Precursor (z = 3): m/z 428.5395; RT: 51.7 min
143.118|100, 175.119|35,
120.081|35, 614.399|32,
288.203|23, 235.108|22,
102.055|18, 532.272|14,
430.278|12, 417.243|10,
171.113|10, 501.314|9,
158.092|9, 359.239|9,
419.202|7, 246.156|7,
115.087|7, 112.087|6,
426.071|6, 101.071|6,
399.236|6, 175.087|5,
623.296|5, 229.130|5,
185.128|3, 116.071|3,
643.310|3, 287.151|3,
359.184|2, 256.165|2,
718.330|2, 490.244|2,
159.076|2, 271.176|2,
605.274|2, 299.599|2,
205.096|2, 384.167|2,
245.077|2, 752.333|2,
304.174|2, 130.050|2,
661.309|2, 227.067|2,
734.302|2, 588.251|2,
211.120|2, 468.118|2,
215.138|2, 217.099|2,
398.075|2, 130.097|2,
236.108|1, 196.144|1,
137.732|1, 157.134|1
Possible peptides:
1) DFRFGEDELR | near certain
Chemical formula: C56H82N16O19
Monoisotopic mass: 1282.5942 Da
Precursor error: +1.9 ppm
Matched intensity: 44%
Protein match: Nicotinate phosphoribosyltransferase (DC432_04615, A0A2T7WT56)
Order not shown by the fragments: D1-R3
Peak identities: 102.055 [E immonium], 112.087 [R-NH3 immonium], 120.081 [F immonium], 158.092 [y1-NH3], 175.119 [y1], 235.108 [a2], 271.176 [y2-NH3], 288.203 [y2], 399.236 [y3-H2O], 417.243 [y3], 419.202 [b3], 532.272 [y4], 605.274 [b5-H2O], 623.296 [b5], 643.310 [y5-H2O], 661.309 [y5], 718.330 [y6], 752.333 [b6]

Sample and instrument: Sample source (organism): Microbacterium sp. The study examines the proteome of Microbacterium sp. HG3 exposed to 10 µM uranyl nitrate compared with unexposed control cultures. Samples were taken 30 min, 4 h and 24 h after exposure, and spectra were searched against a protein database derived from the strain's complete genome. Experimental condition: strain: HG3. Protein cleavage by trypsin. What were the spectra measured on? Q Exactive HF.